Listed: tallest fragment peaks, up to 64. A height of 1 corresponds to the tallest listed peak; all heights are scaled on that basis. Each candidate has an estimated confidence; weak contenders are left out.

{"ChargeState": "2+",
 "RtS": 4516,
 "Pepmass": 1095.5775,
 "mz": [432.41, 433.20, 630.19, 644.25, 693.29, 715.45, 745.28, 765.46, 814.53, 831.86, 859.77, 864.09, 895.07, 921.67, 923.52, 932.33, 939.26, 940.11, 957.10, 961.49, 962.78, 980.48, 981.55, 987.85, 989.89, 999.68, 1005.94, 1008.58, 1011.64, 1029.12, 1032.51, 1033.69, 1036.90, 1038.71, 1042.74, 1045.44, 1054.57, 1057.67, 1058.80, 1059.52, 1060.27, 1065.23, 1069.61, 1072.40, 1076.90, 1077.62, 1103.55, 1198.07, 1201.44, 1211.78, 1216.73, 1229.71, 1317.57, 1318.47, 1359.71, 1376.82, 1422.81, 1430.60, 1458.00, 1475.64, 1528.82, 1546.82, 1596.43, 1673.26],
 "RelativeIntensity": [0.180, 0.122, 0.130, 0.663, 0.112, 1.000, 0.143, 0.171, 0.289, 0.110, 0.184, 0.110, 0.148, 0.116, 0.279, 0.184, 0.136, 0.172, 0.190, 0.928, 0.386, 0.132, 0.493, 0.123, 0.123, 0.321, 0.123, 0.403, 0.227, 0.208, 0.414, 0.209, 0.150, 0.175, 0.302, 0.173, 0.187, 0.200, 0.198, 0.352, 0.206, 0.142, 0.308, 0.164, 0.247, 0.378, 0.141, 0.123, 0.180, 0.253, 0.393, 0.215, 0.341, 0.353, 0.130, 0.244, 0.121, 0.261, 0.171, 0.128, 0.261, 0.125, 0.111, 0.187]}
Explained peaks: y4 at 432.41, y6 at 644.25, y7 at 715.45, y8 at 814.53, y9 at 961.49, y10 at 1032.51, y11 at 1103.55, y12 at 1216.73, y13 at 1317.57, y14 at 1430.60, b12 at 1229.71, b13 at 1376.82, b14 at 1475.64, b15 at 1546.82, b6-NH3 at 630.19, b10-H2O at 1069.61, b12-H2O at 1211.78, b13-NH3 at 1359.71, b15-H2O at 1528.82, y10 isotope at 1033.69
Proposed sequence: QFNEAGLLTLAAFVAPDAEGR (prob. 75%) / QFNEAGIITLAAFVAPDAEGR (prob. 20%)
Mass alone cannot separate the I and L versions.
Measured neutral mass: 2189.140 Da

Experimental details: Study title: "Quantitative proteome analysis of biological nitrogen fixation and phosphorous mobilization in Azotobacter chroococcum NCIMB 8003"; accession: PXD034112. Sample details: organism: Azotobacter chroococcum; strain: NCIMB 8003; material: cells. Digestion: trypsin. The measurements used Orbitrap Fusion as the mass spectrometer and CID for fragmentation. Fragment tolerance: 0.5 m/z.